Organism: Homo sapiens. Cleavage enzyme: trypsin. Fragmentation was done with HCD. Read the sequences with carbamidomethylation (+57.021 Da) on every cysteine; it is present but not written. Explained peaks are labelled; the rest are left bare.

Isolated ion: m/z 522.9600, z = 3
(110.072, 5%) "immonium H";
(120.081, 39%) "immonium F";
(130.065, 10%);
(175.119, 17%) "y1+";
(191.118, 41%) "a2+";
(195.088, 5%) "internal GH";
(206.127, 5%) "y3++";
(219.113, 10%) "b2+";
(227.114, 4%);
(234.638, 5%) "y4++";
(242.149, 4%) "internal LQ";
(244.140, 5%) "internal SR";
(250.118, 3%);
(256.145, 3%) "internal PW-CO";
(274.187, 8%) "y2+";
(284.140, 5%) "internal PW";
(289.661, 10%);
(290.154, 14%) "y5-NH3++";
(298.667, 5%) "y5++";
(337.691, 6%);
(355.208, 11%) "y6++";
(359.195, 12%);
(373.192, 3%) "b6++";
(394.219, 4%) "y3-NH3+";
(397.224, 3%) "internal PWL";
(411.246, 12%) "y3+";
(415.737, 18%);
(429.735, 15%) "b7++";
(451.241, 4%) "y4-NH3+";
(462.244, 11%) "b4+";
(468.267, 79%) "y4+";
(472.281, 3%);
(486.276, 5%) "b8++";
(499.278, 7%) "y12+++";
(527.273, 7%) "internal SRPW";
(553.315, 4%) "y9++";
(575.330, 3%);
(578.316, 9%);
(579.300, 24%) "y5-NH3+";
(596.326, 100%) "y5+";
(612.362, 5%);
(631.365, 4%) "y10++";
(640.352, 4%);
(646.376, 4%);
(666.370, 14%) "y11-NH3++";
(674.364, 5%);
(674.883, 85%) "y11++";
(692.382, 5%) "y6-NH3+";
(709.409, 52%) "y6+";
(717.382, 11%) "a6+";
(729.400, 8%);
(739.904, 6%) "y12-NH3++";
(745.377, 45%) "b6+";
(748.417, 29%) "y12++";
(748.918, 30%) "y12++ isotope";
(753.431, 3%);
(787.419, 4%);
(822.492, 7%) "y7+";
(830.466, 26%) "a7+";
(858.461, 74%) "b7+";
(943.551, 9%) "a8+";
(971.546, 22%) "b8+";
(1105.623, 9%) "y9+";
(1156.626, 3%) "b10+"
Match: AFSRPWLLQGHVR (almost certain)
Modified residues: none; Molecular formula: C73H111N23O16; Share of listed intensity explained: 89%; Order not shown by the fragments: P5-W6